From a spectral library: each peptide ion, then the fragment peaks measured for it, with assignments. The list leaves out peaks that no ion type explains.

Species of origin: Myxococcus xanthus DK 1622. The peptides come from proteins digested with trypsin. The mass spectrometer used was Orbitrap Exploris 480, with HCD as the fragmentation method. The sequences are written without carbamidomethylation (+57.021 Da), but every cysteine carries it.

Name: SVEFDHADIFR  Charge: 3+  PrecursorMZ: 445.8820
873.420 [22] = y7
758.393 [22] = y6
624.807 [5] = y10^2
621.336 [58] = y5
575.269 [62] = y9^2
566.264 [100] = y9-H2O^2
550.298 [30] = y4
529.203 [4] = internal EFDH
510.749 [29] = y8^2
501.741 [7] = y8-H2O^2
437.214 [31] = y7^2
435.271 [27] = y3
428.205 [14] = y7-H2O^2
400.163 [4] = internal FDH
379.701 [52] = y6^2
324.133 [2] = internal DHA
322.187 [11] = y2
305.160 [4] = y2-NH3
Estimated confidence: 99%

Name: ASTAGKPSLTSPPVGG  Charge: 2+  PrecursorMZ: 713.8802
1268.697 [2] = y14
1167.643 [2] = y13
1098.587 [3] = b12
1096.606 [9] = y12
1080.568 [2] = b12-H2O
1001.526 [44] = b11
983.515 [22] = b11-H2O
914.498 [10] = b10
911.489 [5] = y10
896.488 [4] = b10-H2O
813.445 [5] = b9
727.410 [4] = y8
705.380 [4] = prec-NH3^2
700.362 [2] = b8
676.370 [2] = b15^2
626.341 [2] = y14-NH3^2
613.332 [2] = b7
598.325 [8] = b13^2
589.317 [4] = b13-H2O^2
584.332 [3] = y13^2
549.796 [3] = b12^2
540.790 [5] = b12-H2O^2
516.278 [5] = b6
513.268 [9] = y6
501.269 [3] = b11^2
498.265 [2] = b6-H2O
492.262 [6] = b11-H2O^2
486.259 [4] = internal PSLTS
426.235 [100] = y5
399.227 [2] = internal PSLT
388.184 [2] = b5
381.214 [5] = internal SPPV
351.202 [5] = internal PPVG
331.162 [4] = b4
329.182 [16] = y4
313.151 [7] = b4-H2O
294.182 [14] = internal PPV
282.146 [2] = internal SPP
257.161 [3] = internal AGK
Estimated confidence: 99%

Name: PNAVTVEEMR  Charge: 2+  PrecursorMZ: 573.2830
1048.510 [43] = y9
934.466 [52] = y8
916.464 [2] = y8-H2O
863.429 [39] = y7
764.361 [100] = y6
747.340 [2] = y6-NH3
746.351 [2] = y6-H2O
663.313 [19] = y5
564.776 [4] = prec-NH3^2
564.240 [14] = y4
483.254 [3] = b5
466.232 [3] = b5-NH3
465.248 [4] = b5-H2O
435.202 [6] = y3
382.209 [14] = b4
365.181 [4] = b4-NH3
354.214 [12] = a4
306.160 [16] = y2
289.134 [2] = y2-NH3
285.157 [2] = internal NAV
283.140 [64] = b3
272.163 [1] = internal AVT
266.112 [1] = b3-NH3
265.130 [3] = b3-H2O
255.146 [3] = a3
254.149 [2] = internal AVT-H2O
Estimated confidence: 99%

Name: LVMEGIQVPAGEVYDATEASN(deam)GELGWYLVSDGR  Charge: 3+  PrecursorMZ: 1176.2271
1854.883 [10] = y17
1755.868 [7] = b17-H2O
1753.834 [9] = y16
1624.776 [26] = y15
1553.729 [57] = y14
1466.687 [35] = y13
1351.677 [19] = y12
1329.122 [16] = y25^2
1323.714 [13] = b13
1320.104 [13] = y25-H2O^2
1294.646 [13] = y11
1225.646 [11] = b12+i
1224.638 [7] = b12
1165.599 [28] = y10
1052.520 [53] = y9
995.493 [18] = y8
870.474 [92] = b8
853.457 [10] = b8-NH3
852.474 [8] = b8-H2O
842.486 [8] = a8
809.413 [51] = y7
777.373 [9] = y14^2
771.408 [35] = b7
743.417 [11] = a7
646.349 [31] = y6
643.350 [17] = b6
615.357 [7] = a6
533.268 [26] = y5
530.260 [12] = b5
454.231 [10] = internal PAGEV
434.198 [100] = y4
355.164 [8] = internal PAGE
347.165 [8] = y3
318.114 [7] = internal MEG
Estimated confidence: 99%